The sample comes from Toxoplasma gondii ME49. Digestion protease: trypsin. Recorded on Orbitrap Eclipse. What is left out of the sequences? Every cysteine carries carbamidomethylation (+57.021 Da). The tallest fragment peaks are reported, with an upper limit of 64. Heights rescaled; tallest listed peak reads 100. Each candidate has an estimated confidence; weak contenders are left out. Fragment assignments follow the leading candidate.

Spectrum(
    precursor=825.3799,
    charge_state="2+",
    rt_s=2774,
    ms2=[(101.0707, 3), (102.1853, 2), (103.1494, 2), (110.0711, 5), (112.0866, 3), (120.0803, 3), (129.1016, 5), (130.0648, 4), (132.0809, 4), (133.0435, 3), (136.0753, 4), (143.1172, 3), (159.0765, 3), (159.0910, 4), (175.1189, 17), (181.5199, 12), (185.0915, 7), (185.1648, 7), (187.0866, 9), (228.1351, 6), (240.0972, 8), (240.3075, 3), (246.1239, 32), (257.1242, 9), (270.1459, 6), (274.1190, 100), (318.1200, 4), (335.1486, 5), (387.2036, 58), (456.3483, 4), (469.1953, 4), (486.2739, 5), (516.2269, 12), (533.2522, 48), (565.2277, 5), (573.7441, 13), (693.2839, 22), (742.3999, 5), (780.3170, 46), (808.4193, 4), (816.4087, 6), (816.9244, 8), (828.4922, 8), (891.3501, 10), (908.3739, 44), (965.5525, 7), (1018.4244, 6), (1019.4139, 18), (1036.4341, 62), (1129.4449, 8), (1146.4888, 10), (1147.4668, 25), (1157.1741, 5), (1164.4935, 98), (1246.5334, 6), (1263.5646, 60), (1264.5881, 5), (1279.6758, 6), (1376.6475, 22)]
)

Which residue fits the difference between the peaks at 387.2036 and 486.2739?
Delta = 99.0703; match: valine (V) (residue mass 99.0684).

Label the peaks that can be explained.
175.1189 = y1 +R, 335.1486 = y2 +C, 533.2522 = y4 +PT, 693.2839 = y5 +C, 780.3170 = y6 +S, 908.3739 = y7 +Q, 1036.4341 = y8 +Q, 1164.4935 = y9 +Q, 1263.5646 = y10 +V, 1376.6475 = y11 +L, 274.1190 = b2 +SW, 387.2036 = b3 +L, 486.2739 = b4 +V, 516.2269 = y4-NH3, 891.3501 = y7-NH3, 1018.4244 = y8-H2O, 1019.4139 = y8-NH3, 1146.4888 = y9-H2O, 1147.4668 = y9-NH3, 573.7441 = y9-H2O++, 1246.5334 = y10-NH3, 246.1239 = a2, 228.1351 = int(VQ), 257.1242 = int(QQ), 101.0707 = imm. Q, 112.0866 = imm. R-NH3, 133.0435 = imm. C(cam), 159.0910 = imm. W

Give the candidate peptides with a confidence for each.
#1 SWLVQQQSCPTCR | 99%